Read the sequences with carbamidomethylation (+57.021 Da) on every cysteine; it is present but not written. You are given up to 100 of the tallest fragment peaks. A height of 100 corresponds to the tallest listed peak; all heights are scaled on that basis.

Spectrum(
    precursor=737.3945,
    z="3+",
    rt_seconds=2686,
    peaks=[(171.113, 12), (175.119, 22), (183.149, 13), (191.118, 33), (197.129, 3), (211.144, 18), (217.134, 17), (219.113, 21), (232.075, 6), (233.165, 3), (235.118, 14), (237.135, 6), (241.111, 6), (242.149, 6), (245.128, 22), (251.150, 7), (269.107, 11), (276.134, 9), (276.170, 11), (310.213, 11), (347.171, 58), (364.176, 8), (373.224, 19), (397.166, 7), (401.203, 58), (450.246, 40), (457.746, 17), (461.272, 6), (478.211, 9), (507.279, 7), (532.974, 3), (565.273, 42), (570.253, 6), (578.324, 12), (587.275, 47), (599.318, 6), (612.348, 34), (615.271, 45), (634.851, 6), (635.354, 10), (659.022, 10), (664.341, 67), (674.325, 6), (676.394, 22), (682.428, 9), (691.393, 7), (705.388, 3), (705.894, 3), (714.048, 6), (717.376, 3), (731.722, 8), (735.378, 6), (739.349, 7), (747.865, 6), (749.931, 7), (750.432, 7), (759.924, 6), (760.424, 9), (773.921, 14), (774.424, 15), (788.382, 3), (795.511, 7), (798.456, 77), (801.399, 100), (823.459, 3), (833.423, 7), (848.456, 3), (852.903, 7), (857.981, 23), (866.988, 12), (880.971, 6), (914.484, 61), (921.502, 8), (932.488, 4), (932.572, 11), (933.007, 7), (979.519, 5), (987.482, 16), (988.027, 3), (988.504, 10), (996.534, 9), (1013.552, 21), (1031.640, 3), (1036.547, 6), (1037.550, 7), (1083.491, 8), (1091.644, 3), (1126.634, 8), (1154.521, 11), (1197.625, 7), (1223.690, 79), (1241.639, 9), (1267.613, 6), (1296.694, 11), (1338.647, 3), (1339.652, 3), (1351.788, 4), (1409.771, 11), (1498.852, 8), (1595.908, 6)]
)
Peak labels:
  175.12 y1
  450.25 y3
  565.27 y4
  664.34 y5
  801.40 y6
  401.20 y6++
  914.48 y7
  457.75 y7++
  1013.55 y8
  507.28 y8++
  1126.63 y9
  1223.69 y10
  612.35 y10++
  1351.79 y11
  676.39 y11++
  1498.85 y12
  749.93 y12++
  1595.91 y13
  798.46 y13++
  866.99 y14++
  996.53 y16++
  219.11 b2
  347.17 b3
  478.21 b4
  615.27 b5
  987.48 b8
  1197.63 b10
  599.32 b10++
  1296.69 b11
  1409.77 b12
  705.39 b12++
  773.92 b13++
  823.46 b14++
  880.97 b15++
  857.98 y14-H2O++
  988.03 y16-NH3++
  191.12 a2
  587.28 a5
  731.72 parent-NH3+++
  183.15 int PL-CO
  211.14 int PL
  217.13 int PF-CO
  235.12 int HP
  237.14 int HV
  241.11 int MH-CO
  245.13 int PF
  251.15 int LH
  269.11 int MH
  276.13 int FQ
  276.17 int FK
  310.21 int PLV
  373.22 int PFK
  397.17 int QMH
  682.43 int PFKPLV
  705.89 b12++ isotope
  750.43 y12++ isotope
  774.42 b13++ isotope
Best hit: AFQMHPFKPLVLHVDFQR
Assignment confidence: confident, 99%
Calculated monoisotopic mass: 2209.1619 Da; Error: -0.1 ppm; Bonds covered: 15 of 17; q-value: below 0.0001; Protein: Large ribosomal subunit protein bL25 (rplY, Q0KEP9); Protein's organism: Cupriavidus necator; Stretches of unproven order: A1-F2, F16-Q17

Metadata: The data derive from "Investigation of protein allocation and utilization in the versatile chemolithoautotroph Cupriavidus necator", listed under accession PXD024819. The sample was taken from Cupriavidus necator H16. Proteolysis: trypsin. MS2 spectra: HCD, acquired on Q Exactive HF.